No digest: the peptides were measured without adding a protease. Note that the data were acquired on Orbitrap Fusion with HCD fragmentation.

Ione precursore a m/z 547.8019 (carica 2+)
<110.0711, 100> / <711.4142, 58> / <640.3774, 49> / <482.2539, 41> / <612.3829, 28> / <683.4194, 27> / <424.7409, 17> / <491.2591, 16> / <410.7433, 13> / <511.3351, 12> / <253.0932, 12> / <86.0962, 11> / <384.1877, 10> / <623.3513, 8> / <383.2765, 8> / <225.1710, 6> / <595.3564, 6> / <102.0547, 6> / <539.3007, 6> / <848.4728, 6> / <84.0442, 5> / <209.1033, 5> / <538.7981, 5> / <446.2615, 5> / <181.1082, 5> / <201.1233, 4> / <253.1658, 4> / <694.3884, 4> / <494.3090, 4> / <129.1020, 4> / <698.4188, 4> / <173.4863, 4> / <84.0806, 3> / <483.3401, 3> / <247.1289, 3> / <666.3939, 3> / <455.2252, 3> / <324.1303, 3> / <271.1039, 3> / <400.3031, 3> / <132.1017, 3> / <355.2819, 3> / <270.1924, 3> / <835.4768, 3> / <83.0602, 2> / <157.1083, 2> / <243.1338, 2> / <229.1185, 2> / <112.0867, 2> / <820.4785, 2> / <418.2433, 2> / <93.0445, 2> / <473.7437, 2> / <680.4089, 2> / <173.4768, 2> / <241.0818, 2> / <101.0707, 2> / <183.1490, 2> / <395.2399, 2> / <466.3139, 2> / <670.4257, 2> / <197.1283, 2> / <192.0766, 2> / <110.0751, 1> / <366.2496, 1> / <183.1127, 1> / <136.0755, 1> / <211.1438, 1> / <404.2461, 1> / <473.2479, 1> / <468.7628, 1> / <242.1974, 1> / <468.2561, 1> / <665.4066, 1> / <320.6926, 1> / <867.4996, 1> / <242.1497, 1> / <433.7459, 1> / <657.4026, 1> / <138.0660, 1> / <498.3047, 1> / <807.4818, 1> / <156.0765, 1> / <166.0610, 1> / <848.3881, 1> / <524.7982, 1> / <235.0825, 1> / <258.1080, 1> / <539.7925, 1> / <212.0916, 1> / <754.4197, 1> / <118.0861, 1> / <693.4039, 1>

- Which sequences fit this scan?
  RLLQEAHDL [0.99]

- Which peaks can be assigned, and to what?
  110.0711 [H immonium], 711.4142 [b6], 640.3774 [b5], 482.2539 [b8²⁺], 612.3829 [a5], 683.4194 [a6], 424.7409 [b7²⁺], 511.3351 [b4], 253.0932 [internal HD], 86.0962 [L/I immonium], 384.1877 [y3], 623.3513 [b5-NH3], 383.2765 [b3], 102.0547 [E immonium], 539.3007 [p-H2O²⁺ 13C], 848.4728 [b7], 84.0442 [E-H2O immonium], 209.1033 [internal AH], 538.7981 [p-H2O²⁺], 181.1082 [internal AH-CO], 253.1658 [b2-NH3], 694.3884 [b6-NH3], 494.3090 [b4-NH3], 483.3401 [a4], 247.1289 [y2], 455.2252 [y4], 324.1303 [internal AHD], 132.1017 [y1], 355.2819 [a3], 270.1924 [b2], 229.1185 [y2-H2O], 112.0867 [R-NH3 immonium], 820.4785 [a7], 473.7437 [b8-NH3²⁺], 101.0707 [Q immonium], 366.2496 [b3-NH3], 473.2479 [b8-H2O²⁺], 242.1974 [a2], 320.6926 [b5²⁺], 242.1497 [internal LQ], 258.1080 [internal QE], 693.4039 [b6-H2O]

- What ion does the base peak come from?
  The ion at m/z 110.0711 is H immonium, corresponding to the immonium ion of histidine.

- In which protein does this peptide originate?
  Amyloid protein-binding protein 2 (APPBP2, Q92624), residues 401 to 409.